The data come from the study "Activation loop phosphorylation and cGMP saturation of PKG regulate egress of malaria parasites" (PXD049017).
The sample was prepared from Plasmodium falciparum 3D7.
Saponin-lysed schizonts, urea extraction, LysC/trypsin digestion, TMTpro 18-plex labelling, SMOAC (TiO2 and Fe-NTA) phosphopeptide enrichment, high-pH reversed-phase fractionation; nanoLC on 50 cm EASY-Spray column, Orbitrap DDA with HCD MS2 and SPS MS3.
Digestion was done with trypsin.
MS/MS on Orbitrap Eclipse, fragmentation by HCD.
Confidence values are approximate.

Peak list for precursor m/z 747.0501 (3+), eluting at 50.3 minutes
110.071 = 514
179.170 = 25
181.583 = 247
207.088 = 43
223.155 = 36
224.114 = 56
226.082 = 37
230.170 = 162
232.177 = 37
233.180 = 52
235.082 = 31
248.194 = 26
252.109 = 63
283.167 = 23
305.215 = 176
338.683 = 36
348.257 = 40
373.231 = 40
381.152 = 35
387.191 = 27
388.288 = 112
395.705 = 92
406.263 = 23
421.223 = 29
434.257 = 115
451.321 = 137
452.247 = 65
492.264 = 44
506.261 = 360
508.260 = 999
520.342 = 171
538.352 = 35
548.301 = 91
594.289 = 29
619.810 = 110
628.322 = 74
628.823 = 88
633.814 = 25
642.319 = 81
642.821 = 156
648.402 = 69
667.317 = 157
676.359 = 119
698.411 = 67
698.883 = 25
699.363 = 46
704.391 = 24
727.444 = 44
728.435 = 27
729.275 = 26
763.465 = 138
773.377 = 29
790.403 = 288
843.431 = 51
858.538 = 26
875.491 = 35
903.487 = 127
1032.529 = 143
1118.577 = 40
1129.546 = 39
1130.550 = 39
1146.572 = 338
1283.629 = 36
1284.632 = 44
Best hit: (+304.21)-ENQNIENHIPQS(+79.97)K(+304.21)
Probability: 99%
Mods: a TMTpro tag on the N-terminus, phosphorylation on S12 and a TMTpro tag on K13; Molecular formula: C80[13C]14H154N23[15N]4O33P; Calculated mass: 2238.1291 Da; Precursor mass error: -0.3 ppm; Share of listed intensity explained: 43%; Source protein: Translation-enhancing factor (PF3D7_0202400, O96127); Position in protein: 286-298; Measured neutral mass: 2238.128 Da; Order taken from the database: P10-S12
Marked peaks: 110.071 immonium H | 305.215 cleaved tag | 373.231 y4-H3PO4²⁺ | 381.152 ENH internal | 406.263 a1 | 434.257 b1 | 451.321 y1 | 520.342 y2-H3PO4 | 548.301 b2 | 642.319 b8²⁺ | 648.402 y3-H3PO4 | 676.359 b3 | 773.377 b4-NH3 | 790.403 b4 | 843.431 y4 | 858.538 y5-H3PO4 | 875.491 a5 | 903.487 b5 | 1032.529 b6 | 1118.577 a7 | 1129.546 b7-NH3 | 1130.550 b7-NH3 M+1 | 1146.572 b7 | 1283.629 b8 | 1284.632 b8 M+1